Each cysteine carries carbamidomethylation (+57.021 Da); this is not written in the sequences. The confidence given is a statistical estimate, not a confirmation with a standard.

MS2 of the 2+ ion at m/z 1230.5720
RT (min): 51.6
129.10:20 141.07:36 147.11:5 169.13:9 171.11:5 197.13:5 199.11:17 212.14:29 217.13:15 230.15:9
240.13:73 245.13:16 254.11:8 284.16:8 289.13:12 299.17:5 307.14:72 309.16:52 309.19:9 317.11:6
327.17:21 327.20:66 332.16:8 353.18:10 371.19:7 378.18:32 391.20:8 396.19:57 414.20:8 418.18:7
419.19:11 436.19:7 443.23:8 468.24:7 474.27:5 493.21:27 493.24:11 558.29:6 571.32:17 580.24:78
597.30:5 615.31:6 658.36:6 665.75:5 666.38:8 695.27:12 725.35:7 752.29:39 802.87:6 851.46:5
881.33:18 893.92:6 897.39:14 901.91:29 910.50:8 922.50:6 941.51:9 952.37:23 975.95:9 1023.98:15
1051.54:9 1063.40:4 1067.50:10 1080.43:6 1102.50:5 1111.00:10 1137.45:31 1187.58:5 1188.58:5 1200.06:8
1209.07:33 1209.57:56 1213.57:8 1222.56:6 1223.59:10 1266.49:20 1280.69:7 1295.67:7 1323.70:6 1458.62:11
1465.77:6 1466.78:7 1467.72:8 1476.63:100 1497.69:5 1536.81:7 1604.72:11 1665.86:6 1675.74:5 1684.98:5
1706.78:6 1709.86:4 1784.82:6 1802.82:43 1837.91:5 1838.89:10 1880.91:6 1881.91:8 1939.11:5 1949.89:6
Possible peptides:
#1 [Carbamyl]-PVSSPFPTKPLEGQAEGDSGECK	almost certain
Elemental formula: C104H162N28O39S
Theoretical neutral mass: 2459.1275 Da
Precursor mass error: +0.8 ppm
Cleavages seen: 20 of 22
Measured neutral mass: 2459.129 Da
Residues the ladder does not order: P7-T8, P10-L11
Fragment annotation: 129.10: y1-H2O, 141.07: b1, 147.11: y1, 171.11: int PT-CO, 199.11: int PT, 212.14: a2, 217.13: int PF-CO, 230.15: int TK, 240.13: b2, 245.13: int PF, 289.13: y2-H2O, 299.17: a3, 307.14: y2, 309.16: b3-H2O, 309.19: int PTK-H2O, 317.11: int GDSG, 327.17: b3, 327.20: int PTK, 332.16: int SPF, 371.19: int VSSP, 396.19: b4-H2O, 414.20: b4, 418.18: y3-H2O, 419.19: int SSPF, 436.19: y3, 443.23: int PFPT, 474.27: int FPTK, 493.21: y4, 493.24: b5-H2O, 571.32: int PFPTK, 580.24: y5, 666.38: int PTKPLE, 695.27: y6, 752.29: y7, 802.87: y15^2+, 881.33: y8, 901.91: y17^2+, 952.37: y9, 975.95: b19-NH3^2+, 1023.98: y19^2+, 1063.40: y10-NH3, 1067.50: y20^2+, 1080.43: y10, 1102.50: y21-NH3^2+, 1111.00: y21^2+, 1137.45: y11, 1266.49: y12, 1323.70: b12, 1458.62: y14-H2O, 1476.63: y14, 1604.72: y15, 1784.82: y17-H2O, 1802.82: y17, 1880.91: b18, 1881.91: b18 isotope, 1949.89: y18

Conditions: The sample under study is from Homo sapiens. Sample details: clinical group: histologically normal; time: adult; material: CD4+ T cells; extract: basic reversed-phase peptide fractionation; method: basic reversed-phase fractionation, LTQ Orbitrap Elite; fraction: 05. The digestion used trypsin. Tandem mass spectra were obtained by HCD.